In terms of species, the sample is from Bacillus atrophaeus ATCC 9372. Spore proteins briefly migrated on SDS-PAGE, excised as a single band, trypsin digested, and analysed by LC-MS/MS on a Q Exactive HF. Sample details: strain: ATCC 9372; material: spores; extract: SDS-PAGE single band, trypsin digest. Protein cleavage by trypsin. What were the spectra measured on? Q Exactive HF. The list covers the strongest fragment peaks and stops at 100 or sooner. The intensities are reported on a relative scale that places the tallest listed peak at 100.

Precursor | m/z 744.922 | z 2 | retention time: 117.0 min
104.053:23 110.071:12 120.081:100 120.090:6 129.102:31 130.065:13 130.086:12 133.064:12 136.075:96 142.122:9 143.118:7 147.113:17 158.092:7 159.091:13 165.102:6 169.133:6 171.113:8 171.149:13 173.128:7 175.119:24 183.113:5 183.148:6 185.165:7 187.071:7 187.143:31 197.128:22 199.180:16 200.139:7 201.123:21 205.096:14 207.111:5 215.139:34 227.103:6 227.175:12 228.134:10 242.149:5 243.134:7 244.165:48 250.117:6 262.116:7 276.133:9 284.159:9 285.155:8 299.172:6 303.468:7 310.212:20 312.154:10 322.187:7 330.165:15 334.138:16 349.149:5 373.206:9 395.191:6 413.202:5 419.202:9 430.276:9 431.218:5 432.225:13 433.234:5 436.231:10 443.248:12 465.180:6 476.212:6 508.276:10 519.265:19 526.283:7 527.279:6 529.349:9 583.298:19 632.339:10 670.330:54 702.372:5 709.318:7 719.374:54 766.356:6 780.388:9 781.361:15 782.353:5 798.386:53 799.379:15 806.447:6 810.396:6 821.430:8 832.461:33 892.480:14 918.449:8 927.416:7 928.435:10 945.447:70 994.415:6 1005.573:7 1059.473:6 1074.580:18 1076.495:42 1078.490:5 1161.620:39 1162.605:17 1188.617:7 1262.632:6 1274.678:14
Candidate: LTLSELISLSGMPK
How sure: 0.99
Modifications: none; Theoretical neutral mass: 1487.8269 Da; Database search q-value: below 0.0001; From protein: IclR family transcriptional regulator (BATR1942_20765, A0ABM5M4G8); Residues: 24-37; Organism: Bacillus atrophaeus; Order not shown by the fragments: L1-T2, E5-L6, G11-M12
Labelled peaks:
m/z 104.05: imm M
m/z 129.10: y1-18
m/z 130.09: y1-17
m/z 147.11: y1
m/z 187.14: a2
m/z 197.13: b2-18
m/z 215.14: b2
m/z 244.17: y2
m/z 310.21: b3-18
m/z 312.15: LSE-18 internal
m/z 330.17: LSE internal
m/z 432.23: y4
m/z 443.25: LSEL internal
m/z 519.27: y5
m/z 526.28: b5-18
m/z 632.34: y6
m/z 719.37: y7
m/z 832.46: y8
m/z 1074.58: y10
m/z 1161.62: y11
m/z 1274.68: y12
Likely also present: FGEMSTLNNYMFQSFNFR, 3+, precursor 745.00. Ions: y1 175.12, b2 205.10, y2 322.19, b3 334.14, y3 436.23, b4 465.18, y4 583.30, y5 670.33, y6 798.39, y8 1076.50